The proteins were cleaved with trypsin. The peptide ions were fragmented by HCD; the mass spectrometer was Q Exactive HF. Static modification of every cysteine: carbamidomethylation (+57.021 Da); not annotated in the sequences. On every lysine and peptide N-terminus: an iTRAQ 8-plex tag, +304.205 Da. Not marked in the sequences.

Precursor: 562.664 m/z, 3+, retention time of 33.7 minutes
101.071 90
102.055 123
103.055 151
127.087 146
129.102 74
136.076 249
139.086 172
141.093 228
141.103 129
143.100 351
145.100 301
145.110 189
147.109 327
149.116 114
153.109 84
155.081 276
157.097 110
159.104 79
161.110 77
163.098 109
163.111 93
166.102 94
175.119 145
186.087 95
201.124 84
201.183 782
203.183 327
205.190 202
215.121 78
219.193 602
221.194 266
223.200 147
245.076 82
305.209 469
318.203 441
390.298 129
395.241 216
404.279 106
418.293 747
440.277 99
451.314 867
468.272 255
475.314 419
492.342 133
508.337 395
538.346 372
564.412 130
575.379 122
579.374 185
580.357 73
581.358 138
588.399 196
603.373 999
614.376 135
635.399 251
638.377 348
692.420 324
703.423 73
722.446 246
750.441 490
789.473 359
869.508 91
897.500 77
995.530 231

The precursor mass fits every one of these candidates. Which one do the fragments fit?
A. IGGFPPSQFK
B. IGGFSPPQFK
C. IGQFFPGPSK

Option: C; peptide: IGQFFPGPSK. The b and y ions that match come to 3 for A, 3 for B and 12 for C.

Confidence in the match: very high, 99%
Fragment assignments:
- 603.373: b3
- 451.314: y1
- 418.293: b1
- 750.441: b4
- 305.209: cleaved tag
- 318.203: y3^2
- 475.314: b2
- 538.346: y2
- 789.473: y5
- 692.420: y4
- 635.399: y3
- 722.446: a4
- 395.241: y5^2
- 390.298: a1
- 575.379: a3
- 869.508: a5
- 101.071: imm(Q)
- 897.500: b5